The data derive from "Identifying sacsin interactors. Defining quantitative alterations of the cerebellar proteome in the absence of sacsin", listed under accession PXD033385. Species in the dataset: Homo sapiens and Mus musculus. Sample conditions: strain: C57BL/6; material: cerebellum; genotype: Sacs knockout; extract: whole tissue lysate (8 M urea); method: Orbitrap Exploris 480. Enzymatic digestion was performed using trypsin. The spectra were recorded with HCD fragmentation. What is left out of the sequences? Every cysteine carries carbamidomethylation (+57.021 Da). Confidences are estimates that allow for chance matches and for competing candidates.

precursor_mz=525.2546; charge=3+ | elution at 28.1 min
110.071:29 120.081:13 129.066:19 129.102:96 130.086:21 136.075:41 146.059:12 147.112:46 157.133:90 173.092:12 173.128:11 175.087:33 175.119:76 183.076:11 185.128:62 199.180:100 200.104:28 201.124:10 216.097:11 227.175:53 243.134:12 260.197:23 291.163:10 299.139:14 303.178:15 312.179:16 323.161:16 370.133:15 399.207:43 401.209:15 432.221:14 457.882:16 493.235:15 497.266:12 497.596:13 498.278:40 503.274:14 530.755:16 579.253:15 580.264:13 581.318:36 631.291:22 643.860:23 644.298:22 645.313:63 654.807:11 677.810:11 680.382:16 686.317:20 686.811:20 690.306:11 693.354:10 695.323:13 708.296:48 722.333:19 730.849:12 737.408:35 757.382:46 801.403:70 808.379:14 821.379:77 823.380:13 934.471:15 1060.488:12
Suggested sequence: LAQSNGW(ox)GVM(ox)VSHR
Reliability: leaning, 75%
Measured neutral mass: 1572.742 Da
Peak assignments: 157.133 -> a2, 175.119 -> y1, 801.403 -> y7, 645.313 -> y5, 185.128 -> b2, 399.207 -> y3, 498.278 -> y4, 581.318 -> y5-CH4SO, 737.408 -> y7-CH4SO, 110.071 -> imm(H), 631.291 -> y11++, 686.811 -> y12-NH3++, 686.317 -> y12-H2O++, 722.333 -> y13-NH3++, 530.755 -> y9++, 680.382 -> y6-CH4SO, 323.161 -> y5++, 312.179 -> y2, 493.235 -> y8-H2O++, 579.253 -> y10-NH3++, 401.209 -> y7++, 695.323 -> y12++, 1060.488 -> y9, 730.849 -> y13++, 291.163 -> y5-CH4SO++